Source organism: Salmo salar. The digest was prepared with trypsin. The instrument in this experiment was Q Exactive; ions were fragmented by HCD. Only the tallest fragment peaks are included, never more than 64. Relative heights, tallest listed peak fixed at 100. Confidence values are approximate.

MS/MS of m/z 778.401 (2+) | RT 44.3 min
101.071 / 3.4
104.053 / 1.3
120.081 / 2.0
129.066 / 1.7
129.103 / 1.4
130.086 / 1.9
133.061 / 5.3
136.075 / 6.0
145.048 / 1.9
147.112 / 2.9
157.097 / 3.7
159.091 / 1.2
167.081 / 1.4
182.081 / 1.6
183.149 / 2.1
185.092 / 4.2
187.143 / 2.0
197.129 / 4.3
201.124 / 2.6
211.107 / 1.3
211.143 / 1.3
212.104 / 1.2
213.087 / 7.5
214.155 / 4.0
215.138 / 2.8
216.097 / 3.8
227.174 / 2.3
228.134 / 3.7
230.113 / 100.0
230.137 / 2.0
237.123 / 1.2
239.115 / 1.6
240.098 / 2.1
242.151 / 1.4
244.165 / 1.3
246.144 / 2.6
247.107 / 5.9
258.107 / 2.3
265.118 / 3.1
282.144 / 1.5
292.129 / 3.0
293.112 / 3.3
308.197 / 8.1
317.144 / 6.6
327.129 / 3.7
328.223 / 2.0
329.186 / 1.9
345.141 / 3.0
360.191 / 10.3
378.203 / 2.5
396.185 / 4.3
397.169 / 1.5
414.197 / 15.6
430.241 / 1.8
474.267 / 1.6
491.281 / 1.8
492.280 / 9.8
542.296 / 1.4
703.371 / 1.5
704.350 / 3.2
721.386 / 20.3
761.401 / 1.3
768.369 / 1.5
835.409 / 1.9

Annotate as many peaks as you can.
101.071 (Q immonium), 133.061 (y1+), 136.075 (Y immonium), 157.097 (internal PS-CO), 167.081 (internal PS-H2O), 183.149 (internal PL-CO), 185.092 (internal PS), 187.143 (internal TI-CO), 197.129 (internal TI-H2O), 201.124 (internal LS), 211.143 (internal PL), 212.104 (y2-H2O+), 213.087 (y2-NH3+), 215.138 (internal TI), 216.097 (internal SQ), 227.174 (internal IL), 230.113 (y2+), 237.123 (a2+), 240.098 (internal QE-H2O), 247.107 (b2-H2O+), 258.107 (internal QE), 265.118 (b2+), 282.144 (internal PSP), 308.197 (internal PPL), 317.144 (y3+), 327.129 (internal SQE-H2O), 328.223 (internal TIL), 345.141 (internal SQE), 360.191 (b3-H2O+), 378.203 (b3+), 396.185 (y4-H2O+), 397.169 (y4-NH3+), 414.197 (y4+), 491.281 (b4+), 492.280 (internal PPLPS), 703.371 (y7-H2O+), 704.350 (y7-NH3+), 721.386 (y7+), 835.409 (b7+)

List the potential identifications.
1) YTILSQEPPLPSPN (99%)

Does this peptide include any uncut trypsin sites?
Zero missed sites.

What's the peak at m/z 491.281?
The peak at m/z 491.281 is assigned to b4+, which represents the first 4 residues (YTIL), charge 1+.